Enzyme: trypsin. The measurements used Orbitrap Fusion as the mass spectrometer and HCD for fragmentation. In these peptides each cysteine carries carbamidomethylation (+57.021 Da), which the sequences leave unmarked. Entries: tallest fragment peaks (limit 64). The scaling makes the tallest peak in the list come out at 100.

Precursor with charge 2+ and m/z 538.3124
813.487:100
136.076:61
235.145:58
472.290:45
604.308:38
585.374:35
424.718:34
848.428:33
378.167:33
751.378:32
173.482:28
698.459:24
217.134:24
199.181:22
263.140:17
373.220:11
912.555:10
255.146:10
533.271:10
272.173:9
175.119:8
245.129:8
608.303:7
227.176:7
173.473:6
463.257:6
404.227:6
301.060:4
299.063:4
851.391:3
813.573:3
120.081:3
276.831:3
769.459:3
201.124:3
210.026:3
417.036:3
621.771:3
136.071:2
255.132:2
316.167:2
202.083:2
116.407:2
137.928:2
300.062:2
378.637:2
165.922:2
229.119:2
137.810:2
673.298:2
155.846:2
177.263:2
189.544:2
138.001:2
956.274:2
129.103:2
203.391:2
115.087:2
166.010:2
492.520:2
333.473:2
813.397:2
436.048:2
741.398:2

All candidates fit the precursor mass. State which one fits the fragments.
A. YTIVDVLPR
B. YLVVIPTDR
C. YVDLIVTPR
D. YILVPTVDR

Candidate C: YVDLIVTPR.

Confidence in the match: 0.99
Fragment annotation: 813.49 -> y7, 136.08 -> Y immonium, 235.15 -> a2, 472.29 -> y4, 585.37 -> y5, 378.17 -> b3, 698.46 -> y6, 263.14 -> b2, 373.22 -> y3, 912.56 -> y8, 255.15 -> y2-NH3, 272.17 -> y2, 175.12 -> y1, 245.13 -> b2-H2O, 201.12 -> internal VT, 229.12 -> internal DL
Apparently also in the isolation window: LLPFAETQR/2 at m/z 537.80, with 227.18 -> b2, 404.23 -> y3, 533.27 -> y4, 604.31 -> y5, 751.38 -> y6, 848.43 -> y7